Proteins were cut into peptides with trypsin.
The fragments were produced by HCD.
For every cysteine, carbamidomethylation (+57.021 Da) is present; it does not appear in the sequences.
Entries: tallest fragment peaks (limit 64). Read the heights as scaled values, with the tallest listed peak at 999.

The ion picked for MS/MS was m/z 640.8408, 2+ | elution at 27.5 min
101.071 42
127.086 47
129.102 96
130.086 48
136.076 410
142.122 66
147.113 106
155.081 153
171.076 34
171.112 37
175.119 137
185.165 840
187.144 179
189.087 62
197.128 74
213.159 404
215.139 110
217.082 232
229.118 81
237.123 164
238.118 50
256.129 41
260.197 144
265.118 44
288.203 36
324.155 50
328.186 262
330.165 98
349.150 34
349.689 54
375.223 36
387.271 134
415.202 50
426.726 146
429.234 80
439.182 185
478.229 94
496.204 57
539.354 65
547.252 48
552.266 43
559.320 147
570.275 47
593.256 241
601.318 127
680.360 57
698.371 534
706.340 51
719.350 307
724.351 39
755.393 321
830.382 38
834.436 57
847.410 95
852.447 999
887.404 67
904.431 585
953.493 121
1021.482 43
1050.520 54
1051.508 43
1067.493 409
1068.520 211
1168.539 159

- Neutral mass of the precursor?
  1279.667 Da, which is the difference m/z − 1.00728 multiplied by 2.

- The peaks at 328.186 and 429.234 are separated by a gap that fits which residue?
  For a gap of 101.048, the match is threonine (T), with residue mass 101.048.

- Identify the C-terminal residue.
  The residue is lysine (K).

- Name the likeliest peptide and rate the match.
  VLDTPGPPQ(deam)DLK - 99%

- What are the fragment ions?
  852.447 = y8; 185.165 = a2; 698.371 = y6; 213.159 = b2; 755.393 = y7; 328.186 = b3; 593.256 = int PGPPQ(deam)D; 217.082 = int DT; 1068.520 = y10; 439.182 = int PPQ(deam)D; 155.081 = int PG; 426.726 = y8^2+; 260.197 = y2; 601.318 = y5; 953.493 = y9; 147.113 = y1; 330.165 = int LDT; 129.102 = y1-18; 478.229 = int PGPPQ(deam); 229.118 = int LD; 429.234 = b4; 189.087 = int DT-28; 680.360 = b7; 834.436 = y8-18; 349.689 = y6^2+; 238.118 = int TPG-18; 324.155 = int PPQ(deam); 130.086 = y1-17; 127.086 = int PG-28; 1021.482 = b10; 552.266 = int PPQ(deam)DL; 256.129 = int TPG; 375.223 = y3

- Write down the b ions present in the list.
  b2, b3, b4, b7 and b10.